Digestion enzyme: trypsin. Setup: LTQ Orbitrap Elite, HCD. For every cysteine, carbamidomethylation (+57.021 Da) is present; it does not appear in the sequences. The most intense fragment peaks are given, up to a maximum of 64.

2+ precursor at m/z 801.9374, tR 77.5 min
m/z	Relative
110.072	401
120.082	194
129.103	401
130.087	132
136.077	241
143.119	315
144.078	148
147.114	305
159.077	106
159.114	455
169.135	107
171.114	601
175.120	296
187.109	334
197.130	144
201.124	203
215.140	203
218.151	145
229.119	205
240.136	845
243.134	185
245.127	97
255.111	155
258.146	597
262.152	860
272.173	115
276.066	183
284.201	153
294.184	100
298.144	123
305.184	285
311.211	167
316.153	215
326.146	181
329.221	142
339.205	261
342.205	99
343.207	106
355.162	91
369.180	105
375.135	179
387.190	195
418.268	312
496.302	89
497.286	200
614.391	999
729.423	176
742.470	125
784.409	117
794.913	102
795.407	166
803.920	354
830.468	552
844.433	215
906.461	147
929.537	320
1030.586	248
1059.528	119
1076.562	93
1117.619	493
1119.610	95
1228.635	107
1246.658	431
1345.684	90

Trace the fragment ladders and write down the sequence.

Neutral mass 1601.860 Da (precursor m/z 801.9374, 2+).

y series from the C-terminal end, starting value H2O + H+ (19.018):
y1 147.114: +128.096 = K
y2 218.151: +71.037 = A
y3 305.184: +87.033 = S
y4 418.268: +113.084 = L/I
y6 614.391: +196.123 = a gap (could be P + V, in either order)
y7 729.423: +115.032 = D
y8 830.468: +101.045 = T
y9 929.537: +99.069 = V
y10 1030.586: +101.049 = T
y11 1117.619: +87.033 = S
y12 1246.658: +129.039 = E
Gap from the last y ion to MH+: 356.21 = a stretch of undetermined residues

b series, N-terminal end first, starting from the mass of a proton (1.007):
b2 171.114: +170.107 = a gap (could be A + V, or G + L/I, in either order)
b3 258.146: +87.032 = S

b 258.146 plus y 1246.658 differs from the neutral mass plus two protons by 99.07 = V

What the steps support is [170.107 Da]SVESTVTD[196.123 Da]LSAK; they leave the rest open. Each L may be isoleucine.

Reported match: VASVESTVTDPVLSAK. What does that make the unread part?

- VA: calculated 170.106, observed 170.107
- PV: calculated 196.121, observed 196.123
Peptide mass: 1601.851 Da (calculated).

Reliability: very strong, 99%
Fragment ions:
y1	147.114
y2	218.151
y3	305.184
y4	418.268
y6	614.391
y7	729.423
y8	830.468
y9	929.537
y10	1030.586
y11	1117.619
y12	1246.658
b2	171.114
b3	258.146
y1-H2O	129.103
y1-NH3	130.087
y2-NH3	201.124
b3-H2O	240.136
b4-H2O	339.205
a2	143.119
internal AS	159.077
internal SV-CO	159.114
internal PV-CO	169.135
internal SV	187.109
internal PV	197.130
internal VE	229.119
internal SVE-H2O	298.144
internal SVE	316.153
internal ASVE	387.190